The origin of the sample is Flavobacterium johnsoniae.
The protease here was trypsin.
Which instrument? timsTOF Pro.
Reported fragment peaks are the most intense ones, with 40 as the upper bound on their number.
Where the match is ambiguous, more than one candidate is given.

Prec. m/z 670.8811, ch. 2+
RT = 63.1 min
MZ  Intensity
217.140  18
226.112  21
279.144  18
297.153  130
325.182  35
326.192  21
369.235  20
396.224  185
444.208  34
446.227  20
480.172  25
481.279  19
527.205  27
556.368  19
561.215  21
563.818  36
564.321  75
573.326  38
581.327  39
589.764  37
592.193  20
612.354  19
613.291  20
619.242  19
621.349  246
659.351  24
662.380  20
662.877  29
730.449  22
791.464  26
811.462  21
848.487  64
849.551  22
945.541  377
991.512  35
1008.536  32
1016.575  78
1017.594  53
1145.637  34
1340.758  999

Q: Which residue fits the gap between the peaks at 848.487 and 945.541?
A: The peaks are 97.054 apart, matching proline (P) with residue mass 97.053.

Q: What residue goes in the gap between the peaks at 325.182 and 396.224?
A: Gap: 71.042 | Match: alanine (A) | Residue mass: 71.037

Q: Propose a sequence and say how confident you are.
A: VPQAPGPLTFVSK
Probability: 0.99

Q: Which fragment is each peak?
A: {"int. PQA": 297.153, "b3": 325.182, "b4": 396.224, "y11-H2O^2": 563.818, "y5": 581.327, "y12^2": 621.349, "y7": 791.464, "y8": 848.487, "y9": 945.541, "b10-NH3": 991.512, "b10": 1008.536, "y10": 1016.575, "p": 1340.758}

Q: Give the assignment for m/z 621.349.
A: m/z 621.349 is assigned as y12^2, that is, the last 12 residues (PQAPGPLTFVSK), charge 2+.

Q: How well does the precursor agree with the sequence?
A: Calc. m/z 670.8823, error -1.7 ppm.

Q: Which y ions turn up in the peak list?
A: y5, y7, y8, y9, y10 and y12.